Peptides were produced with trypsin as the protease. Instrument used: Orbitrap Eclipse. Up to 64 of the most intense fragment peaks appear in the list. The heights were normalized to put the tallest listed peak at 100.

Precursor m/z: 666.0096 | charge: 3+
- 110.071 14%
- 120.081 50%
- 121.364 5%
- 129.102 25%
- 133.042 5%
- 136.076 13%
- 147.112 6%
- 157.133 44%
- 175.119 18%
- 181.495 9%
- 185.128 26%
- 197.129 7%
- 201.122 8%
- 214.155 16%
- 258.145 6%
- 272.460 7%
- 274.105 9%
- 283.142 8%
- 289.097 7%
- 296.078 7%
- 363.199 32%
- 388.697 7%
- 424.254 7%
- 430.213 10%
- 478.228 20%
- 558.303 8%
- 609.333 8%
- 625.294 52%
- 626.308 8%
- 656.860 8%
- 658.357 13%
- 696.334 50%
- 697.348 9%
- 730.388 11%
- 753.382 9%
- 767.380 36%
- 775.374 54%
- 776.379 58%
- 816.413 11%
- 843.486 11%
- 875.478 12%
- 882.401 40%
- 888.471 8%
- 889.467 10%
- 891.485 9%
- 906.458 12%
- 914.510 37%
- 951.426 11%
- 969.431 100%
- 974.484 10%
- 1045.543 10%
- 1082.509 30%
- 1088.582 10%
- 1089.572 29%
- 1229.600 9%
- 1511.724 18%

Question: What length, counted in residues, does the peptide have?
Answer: The peptide has 19 residues.

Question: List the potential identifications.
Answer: ALATKPNAFLSDAAFDSTR, very high

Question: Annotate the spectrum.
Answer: 969.431 y9 | 625.294 y5 | 120.081 imm(F) | 696.334 y6 | 157.133 a2 | 882.401 y8 | 914.510 b9 | 767.380 y7 | 363.199 y3 | 1082.509 y10 | 185.128 b2 | 478.228 y4 | 1511.724 y14 | 175.119 y1 | 906.458 y17++ | 951.426 y9-H2O | 430.213 internal-PNAF | 274.105 internal-SDA | 1229.600 y11 | 283.142 internal-PNA

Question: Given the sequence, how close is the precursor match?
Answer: The m/z should be 666.0093 in theory, so the error is +0.4 ppm.

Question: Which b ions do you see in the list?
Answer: b2 and b9.